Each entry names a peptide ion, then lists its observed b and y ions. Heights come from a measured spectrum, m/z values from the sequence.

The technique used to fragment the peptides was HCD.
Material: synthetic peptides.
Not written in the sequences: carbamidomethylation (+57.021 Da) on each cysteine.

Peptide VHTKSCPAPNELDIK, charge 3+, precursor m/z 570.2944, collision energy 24
| 147.113 | 24 | y1,
| 237.135 | 34 | b2,
| 260.197 | 35 | y2,
| 338.182 | 6 | b3,
| 357.174 | 12 | b6++,
| 405.700 | 7 | b7++,
| 414.727 | 33 | y7++,
| 441.219 | 95 | b8++,
| 488.308 | 5 | y4,
| 489.745 | 5 | b9++,
| 498.772 | 13 | y9++,
| 553.309 | 3 | b5,
| 578.787 | 4 | y10++,
| 611.288 | 5 | b11++,
| 686.350 | 4 | y12++,
| 713.340 | 15 | b6,
| 725.343 | 48 | b13++,
| 731.393 | 4 | y6,
| 736.874 | 44 | y13++,
| 828.446 | 100 | y7,
| 881.430 | 11 | b8,
| 899.483 | 3 | y8,
| 996.536 | 8 | y9

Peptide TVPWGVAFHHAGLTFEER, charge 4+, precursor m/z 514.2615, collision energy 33
| 175.119 | 35 | y1,
| 201.123 | 76 | b2,
| 290.640 | 3 | y4++,
| 304.162 | 57 | y2,
| 341.164 | 30 | y5++,
| 433.204 | 61 | y3,
| 484.255 | 16 | b4,
| 530.265 | 36 | y9++,
| 580.273 | 62 | y4,
| 598.794 | 27 | y10++,
| 618.641 | 25 | y16+++,
| 672.328 | 16 | y11++,
| 681.320 | 32 | y5,
| 707.847 | 25 | y12++,
| 757.381 | 10 | y13++,
| 785.892 | 100 | y14++,
| 794.404 | 9 | y6,
| 851.426 | 66 | y7,
| 878.931 | 68 | y15++,
| 922.463 | 91 | y8,
| 1059.522 | 54 | y9,
| 1196.581 | 13 | y10

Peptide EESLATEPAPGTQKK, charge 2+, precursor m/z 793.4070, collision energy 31
| 147.113 | 3 | y1,
| 259.092 | 11 | b2,
| 275.208 | 2 | y2,
| 346.124 | 17 | b3,
| 403.266 | 2 | y3,
| 413.743 | 3 | y8++,
| 459.209 | 5 | b4,
| 504.314 | 2 | y4,
| 528.788 | 2 | y10++,
| 530.246 | 4 | b5,
| 561.336 | 2 | y5,
| 564.306 | 5 | y11++,
| 620.848 | 4 | y12++,
| 631.293 | 3 | b6,
| 658.388 | 60 | y6,
| 664.364 | 8 | y13++,
| 728.886 | 2 | y14++,
| 729.425 | 7 | y7,
| 760.336 | 3 | b7,
| 826.478 | 100 | y8,
| 928.426 | 1 | b9,
| 955.521 | 17 | y9,
| 1056.568 | 42 | y10,
| 1127.605 | 33 | y11,
| 1240.690 | 3 | y12,
| 1327.722 | 5 | y13

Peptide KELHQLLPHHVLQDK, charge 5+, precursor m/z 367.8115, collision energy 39
| 147.113 | 100 | y1,
| 254.648 | 41 | b4++,
| 258.145 | 20 | b2,
| 262.140 | 55 | y2,
| 318.677 | 27 | b5++,
| 371.229 | 9 | b3,
| 375.219 | 10 | b6++,
| 390.198 | 12 | y3,
| 480.287 | 13 | b8++,
| 503.282 | 21 | y4,
| 508.288 | 40 | b4,
| 600.348 | 10 | y10++,
| 636.346 | 21 | b5,
| 739.410 | 13 | y6,
| 749.430 | 14 | b6,
| 862.515 | 16 | b7

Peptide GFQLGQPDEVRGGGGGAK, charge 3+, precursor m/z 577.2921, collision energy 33
| 147.113 | 8 | y1,
| 205.097 | 14 | b2,
| 218.150 | 2 | y2,
| 275.171 | 1 | y3,
| 333.156 | 21 | b3,
| 379.717 | 6 | y9++,
| 389.214 | 1 | y5,
| 444.238 | 11 | y10++,
| 446.236 | 3 | y6,
| 446.240 | 3 | b4,
| 501.752 | 4 | y11++,
| 503.257 | 21 | y7,
| 503.261 | 21 | b5,
| 550.278 | 100 | y12++,
| 614.307 | 4 | y13++,
| 614.309 | 4 | b11++,
| 642.818 | 51 | y14++,
| 642.820 | 51 | b12++,
| 659.358 | 2 | y8,
| 699.360 | 34 | y15++,
| 758.427 | 5 | y9,
| 763.390 | 4 | y16++,
| 887.469 | 5 | y10,
| 972.442 | 2 | b9,
| 1002.496 | 3 | y11,
| 1099.549 | 41 | y12,
| 1284.629 | 3 | y14,
| 1284.633 | 3 | b12